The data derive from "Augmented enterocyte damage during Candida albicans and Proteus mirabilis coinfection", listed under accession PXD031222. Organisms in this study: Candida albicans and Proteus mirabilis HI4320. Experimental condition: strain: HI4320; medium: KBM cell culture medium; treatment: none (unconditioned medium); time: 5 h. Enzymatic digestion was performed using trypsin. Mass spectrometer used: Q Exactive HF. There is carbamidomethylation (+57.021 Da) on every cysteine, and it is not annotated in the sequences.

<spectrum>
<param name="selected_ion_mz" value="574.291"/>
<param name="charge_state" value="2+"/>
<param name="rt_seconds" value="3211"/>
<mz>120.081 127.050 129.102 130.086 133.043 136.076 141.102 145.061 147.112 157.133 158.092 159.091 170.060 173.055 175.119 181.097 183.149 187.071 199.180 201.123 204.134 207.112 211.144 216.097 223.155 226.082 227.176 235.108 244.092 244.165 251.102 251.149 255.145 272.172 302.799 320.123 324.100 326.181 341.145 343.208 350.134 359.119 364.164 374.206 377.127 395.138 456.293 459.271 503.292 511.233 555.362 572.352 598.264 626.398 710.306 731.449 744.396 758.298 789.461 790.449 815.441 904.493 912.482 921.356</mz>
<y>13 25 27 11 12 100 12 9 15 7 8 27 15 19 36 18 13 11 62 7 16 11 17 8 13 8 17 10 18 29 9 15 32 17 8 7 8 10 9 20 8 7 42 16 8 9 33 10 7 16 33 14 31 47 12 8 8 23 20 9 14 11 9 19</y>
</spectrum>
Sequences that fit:
- GDADYAVLAPR [99%]
Modifications: none; Elemental formula: C50H78N14O17; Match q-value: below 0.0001; Order taken from the database: G1-D2
Annotation: 136.076 -> imm. Y, 145.061 -> a2, 158.092 -> y1-NH3, 173.055 -> b2, 175.119 -> y1, 216.097 -> a3, 226.082 -> b3-H2O, 244.092 -> b3, 255.145 -> y2-NH3, 272.172 -> y2, 326.181 -> y3-NH3, 343.208 -> y3, 350.134 -> ADY internal, 359.119 -> b4, 456.293 -> y4, 555.362 -> y5, 626.398 -> y6, 789.461 -> y7, 904.493 -> y8
Another precursor seems to contribute: LLYCSFCGK (2+), giving 147.112 -> y1, 204.134 -> y2, 227.176 -> b2, 364.164 -> y3, 511.233 -> y4, 598.264 -> y5, 758.298 -> y6, 921.356 -> y7